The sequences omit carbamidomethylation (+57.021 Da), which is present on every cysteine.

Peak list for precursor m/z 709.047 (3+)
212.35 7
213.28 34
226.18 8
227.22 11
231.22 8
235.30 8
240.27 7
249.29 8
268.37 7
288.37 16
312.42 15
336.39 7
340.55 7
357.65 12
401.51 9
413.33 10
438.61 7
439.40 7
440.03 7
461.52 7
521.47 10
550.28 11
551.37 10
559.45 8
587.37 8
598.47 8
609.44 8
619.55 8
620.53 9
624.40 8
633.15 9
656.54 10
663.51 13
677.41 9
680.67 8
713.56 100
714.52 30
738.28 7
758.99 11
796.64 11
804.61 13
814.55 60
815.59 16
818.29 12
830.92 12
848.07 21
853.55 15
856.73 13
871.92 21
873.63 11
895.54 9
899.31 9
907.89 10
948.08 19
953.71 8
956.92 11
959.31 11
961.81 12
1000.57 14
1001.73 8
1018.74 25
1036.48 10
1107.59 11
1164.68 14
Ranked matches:
- VLVTSSSASGFAGFTPQSILR [0.99]
Mods: none | Chemical formula: C95H153N25O30 | Calculated mass: 2124.1215 Da | Bond coverage: 11 of 20 | Source protein: AT-hook containing transcription factor 1 (AHCTF1, A0A8V0Y5R2) | Protein's organism: Gallus gallus | Residues whose order the peaks leave open: V1-L2, S7-F11, P16-S18, L20-R21
Fragment matches: 713.56 is y6, 814.55 is y7, 213.28 is b2, 714.52 is y6 isotope, 1018.74 is y9, 815.59 is y7 isotope, 288.37 is y2, 312.42 is b3, 1164.68 is b13, 804.61 is y16-H2O++ or a9, 961.81 is y8, 1107.59 is b12, 796.64 is y7-H2O, 413.33 is b4, 1036.48 is b11, 656.54 is b14++ or b7-H2O, 907.89 is y18++, 401.51 is y3, 587.37 is b6, 598.47 is y5-H2O, 559.45 is a6

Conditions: Species sampled: Gallus gallus. The protease here was trypsin. The experiment used LTQ Orbitrap Velos as its mass spectrometer. Expect fragment mass errors of up to 0.5 m/z.